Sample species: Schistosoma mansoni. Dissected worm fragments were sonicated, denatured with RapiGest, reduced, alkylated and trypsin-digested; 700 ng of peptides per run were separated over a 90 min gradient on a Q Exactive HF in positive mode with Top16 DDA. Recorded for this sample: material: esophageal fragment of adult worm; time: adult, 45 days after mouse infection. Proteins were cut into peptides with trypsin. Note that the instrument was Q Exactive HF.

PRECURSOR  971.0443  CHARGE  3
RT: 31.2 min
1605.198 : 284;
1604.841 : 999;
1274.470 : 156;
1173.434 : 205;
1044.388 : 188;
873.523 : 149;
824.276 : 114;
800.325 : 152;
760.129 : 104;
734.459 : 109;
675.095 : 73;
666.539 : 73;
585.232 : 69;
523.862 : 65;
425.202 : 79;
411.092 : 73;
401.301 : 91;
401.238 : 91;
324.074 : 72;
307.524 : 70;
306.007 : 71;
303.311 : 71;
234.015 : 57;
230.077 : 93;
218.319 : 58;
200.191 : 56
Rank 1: TGSSGASVDNAENDGSSTTEDENTC(+57.02)YDK (low)
Measured neutral mass: 2910.111 Da
Ions assigned:
y3+ 425.202
y4+ 585.232
y6+ 800.325
y8+ 1044.388
y9+ 1173.434
y10+ 1274.470